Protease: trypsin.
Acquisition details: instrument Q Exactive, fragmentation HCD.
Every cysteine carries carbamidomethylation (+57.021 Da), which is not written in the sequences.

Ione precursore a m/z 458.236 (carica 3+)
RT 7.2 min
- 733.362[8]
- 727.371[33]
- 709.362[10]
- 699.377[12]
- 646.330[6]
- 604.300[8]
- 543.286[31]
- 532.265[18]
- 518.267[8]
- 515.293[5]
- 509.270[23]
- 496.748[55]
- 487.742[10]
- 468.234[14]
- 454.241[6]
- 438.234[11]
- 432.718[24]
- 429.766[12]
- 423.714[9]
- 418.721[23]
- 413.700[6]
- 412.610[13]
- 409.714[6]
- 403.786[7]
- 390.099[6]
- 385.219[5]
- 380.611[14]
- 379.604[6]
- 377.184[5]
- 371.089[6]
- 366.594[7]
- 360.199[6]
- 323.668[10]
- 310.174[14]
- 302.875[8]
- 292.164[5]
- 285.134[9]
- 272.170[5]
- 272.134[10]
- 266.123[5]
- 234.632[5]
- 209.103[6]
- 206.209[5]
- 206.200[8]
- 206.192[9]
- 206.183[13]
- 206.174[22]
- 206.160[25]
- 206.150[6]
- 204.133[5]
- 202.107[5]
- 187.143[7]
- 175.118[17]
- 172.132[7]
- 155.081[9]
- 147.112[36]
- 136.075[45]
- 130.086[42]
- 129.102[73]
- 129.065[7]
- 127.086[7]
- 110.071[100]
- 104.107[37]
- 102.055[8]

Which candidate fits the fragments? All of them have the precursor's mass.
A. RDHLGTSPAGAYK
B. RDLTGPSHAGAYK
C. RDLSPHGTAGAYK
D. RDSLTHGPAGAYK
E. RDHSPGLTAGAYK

Chosen: B (RDLTGPSHAGAYK).

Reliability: near certain
Peak assignments:
147.112 y1
310.174 y2
438.234 y4
509.270 y5
646.330 y6
323.668 y6++
733.362 y7
272.134 b2
385.219 b3
543.286 b5
727.371 b7
432.718 b8++
468.234 b9++
496.748 b10++
532.265 b11++
129.102 y1-H2O
130.086 y1-NH3
292.164 y2-H2O
234.632 b4-H2O++
709.362 b7-H2O
423.714 b8-H2O++
487.742 b10-H2O++
515.293 a5
699.377 a7
127.086 GP-CO internal
129.065 AG internal
155.081 GP internal
209.103 HA internal
266.123 HAG internal
110.071 immonium H
136.075 immonium Y